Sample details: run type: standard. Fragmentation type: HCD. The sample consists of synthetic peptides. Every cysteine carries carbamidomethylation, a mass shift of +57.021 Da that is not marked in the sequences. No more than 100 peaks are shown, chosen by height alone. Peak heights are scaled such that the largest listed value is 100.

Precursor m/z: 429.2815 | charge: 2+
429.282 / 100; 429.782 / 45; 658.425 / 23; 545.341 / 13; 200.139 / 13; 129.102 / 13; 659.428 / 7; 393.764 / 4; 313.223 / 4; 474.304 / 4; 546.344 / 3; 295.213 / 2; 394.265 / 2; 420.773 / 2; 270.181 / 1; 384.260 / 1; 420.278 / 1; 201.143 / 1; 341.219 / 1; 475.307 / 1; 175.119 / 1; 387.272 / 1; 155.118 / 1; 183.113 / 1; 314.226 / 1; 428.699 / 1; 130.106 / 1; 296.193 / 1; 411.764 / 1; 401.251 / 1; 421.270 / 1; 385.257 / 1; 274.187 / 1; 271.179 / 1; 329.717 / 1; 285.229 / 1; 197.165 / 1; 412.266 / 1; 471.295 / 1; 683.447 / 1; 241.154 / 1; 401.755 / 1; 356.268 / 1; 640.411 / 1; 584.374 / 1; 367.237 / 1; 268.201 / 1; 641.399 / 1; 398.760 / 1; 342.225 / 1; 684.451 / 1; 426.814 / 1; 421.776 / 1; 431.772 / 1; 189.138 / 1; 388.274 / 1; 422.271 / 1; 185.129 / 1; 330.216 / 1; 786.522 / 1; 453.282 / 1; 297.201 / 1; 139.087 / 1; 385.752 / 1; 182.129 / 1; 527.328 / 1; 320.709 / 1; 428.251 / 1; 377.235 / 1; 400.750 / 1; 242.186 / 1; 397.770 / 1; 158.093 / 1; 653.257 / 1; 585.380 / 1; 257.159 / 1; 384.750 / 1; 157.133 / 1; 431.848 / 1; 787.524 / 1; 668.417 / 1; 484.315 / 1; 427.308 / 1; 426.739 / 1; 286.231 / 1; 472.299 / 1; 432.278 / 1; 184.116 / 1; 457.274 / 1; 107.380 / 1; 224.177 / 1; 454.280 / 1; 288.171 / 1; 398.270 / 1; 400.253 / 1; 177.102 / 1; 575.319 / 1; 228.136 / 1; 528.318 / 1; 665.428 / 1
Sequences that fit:
#1 AKIASLVR (confidence 99%)
Molecular formula: C38H72N12O10; Theoretical neutral mass: 856.5494 Da; Precursor mass error: -1.2 ppm; Share of listed intensity explained: 92%; Bond coverage: 7 of 7; Measured neutral mass: 856.548 Da
Ions assigned:
| m/z | ion |
|---|---|
| 157.133 | int. IA-CO |
| 158.093 | y1-NH3 |
| 175.119 | y1 |
| 182.129 | b2-H2O |
| 183.113 | b2-NH3 |
| 184.116 | b2-NH3 13C |
| 185.129 | int. IA |
| 200.139 | b2 |
| 201.143 | b2 13C |
| 242.186 | int. KI |
| 257.159 | y2-NH3 |
| 274.187 | y2 |
| 285.229 | a3 |
| 286.231 | a3 13C |
| 295.213 | b3-H2O |
| 296.193 | b3-NH3 |
| 313.223 | b3 |
| 314.226 | b3 13C |
| 320.709 | y6-H2O 2+ |
| 329.717 | y6 2+ |
| 330.216 | y6 2+ 13C |
| 356.268 | a4 |
| 367.237 | b4-NH3 |
| 384.260 | b4 |
| 387.272 | y3 |
| 388.274 | y3 13C |
| 393.764 | y7 2+ |
| 394.265 | y7 2+ 13C |
| 400.253 | int. KIAS |
| 420.278 | precursor-H2O 2+ |
| 420.773 | precursor-NH3 2+ |
| 421.270 | precursor-NH3 2+ 13C |
| 429.282 | precursor 2+ |
| 429.782 | precursor 2+ 13C |
| 453.282 | b5-H2O |
| 457.274 | y4-NH3 |
| 471.295 | b5 |
| 472.299 | b5 13C |
| 474.304 | y4 |
| 475.307 | y4 13C |
| 527.328 | y5-H2O |
| 528.318 | y5-NH3 |
| 545.341 | y5 |
| 546.344 | y5 13C |
| 584.374 | b6 |
| 585.380 | b6 13C |
| 640.411 | y6-H2O |
| 641.399 | y6-NH3 |
| 658.425 | y6 |
| 659.428 | y6 13C |
| 665.428 | b7-H2O |
| 683.447 | b7 |
| 684.451 | b7 13C |
| 786.522 | y7 |
| 787.524 | y7 13C |